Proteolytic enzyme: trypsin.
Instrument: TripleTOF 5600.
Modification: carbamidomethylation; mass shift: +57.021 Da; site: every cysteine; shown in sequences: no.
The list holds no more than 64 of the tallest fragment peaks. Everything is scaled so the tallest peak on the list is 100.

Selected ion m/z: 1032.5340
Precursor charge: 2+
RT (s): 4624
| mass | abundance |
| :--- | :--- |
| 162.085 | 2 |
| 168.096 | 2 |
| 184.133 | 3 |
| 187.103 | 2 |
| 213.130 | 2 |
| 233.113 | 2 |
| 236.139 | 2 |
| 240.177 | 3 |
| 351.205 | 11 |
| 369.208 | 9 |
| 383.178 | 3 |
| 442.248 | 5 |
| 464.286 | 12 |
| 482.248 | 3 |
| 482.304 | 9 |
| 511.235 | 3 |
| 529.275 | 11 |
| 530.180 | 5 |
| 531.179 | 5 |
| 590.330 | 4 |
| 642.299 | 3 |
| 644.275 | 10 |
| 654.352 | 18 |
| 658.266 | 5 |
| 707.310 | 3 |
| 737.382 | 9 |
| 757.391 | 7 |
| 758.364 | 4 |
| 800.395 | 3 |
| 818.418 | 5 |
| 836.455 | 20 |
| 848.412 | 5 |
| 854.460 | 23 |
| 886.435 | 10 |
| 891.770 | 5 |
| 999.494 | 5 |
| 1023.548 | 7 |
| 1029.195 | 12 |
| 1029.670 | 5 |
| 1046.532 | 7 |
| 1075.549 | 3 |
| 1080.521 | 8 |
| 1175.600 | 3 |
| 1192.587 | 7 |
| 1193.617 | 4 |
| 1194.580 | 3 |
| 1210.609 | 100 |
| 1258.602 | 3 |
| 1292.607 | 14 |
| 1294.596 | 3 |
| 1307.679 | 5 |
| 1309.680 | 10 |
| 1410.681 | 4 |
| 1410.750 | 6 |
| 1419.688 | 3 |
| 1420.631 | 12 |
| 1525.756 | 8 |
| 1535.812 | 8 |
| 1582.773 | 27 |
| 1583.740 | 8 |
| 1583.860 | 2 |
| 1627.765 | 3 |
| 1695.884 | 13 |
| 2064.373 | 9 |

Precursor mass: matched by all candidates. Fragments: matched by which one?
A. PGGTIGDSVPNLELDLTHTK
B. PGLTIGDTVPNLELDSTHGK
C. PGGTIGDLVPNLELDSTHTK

Option B.

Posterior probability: 99%
Fragment assignments:
351.205 → b_4-H2O
369.208 → b_4
442.248 → y_4
464.286 → b_5-H2O
482.304 → b_5
529.275 → y_5
654.352 → b_7
737.382 → b_8-H2O
757.391 → y_7
836.455 → b_9-H2O
854.460 → b_9
886.435 → y_8
999.494 → y_9
1023.548 → parent-H2O^2
1192.587 → y_11-H2O
1210.609 → y_11
1307.679 → b_13
1309.680 → y_12
1410.750 → y_13
1525.756 → y_14
1535.812 → b_15
1582.773 → y_15
1695.884 → y_16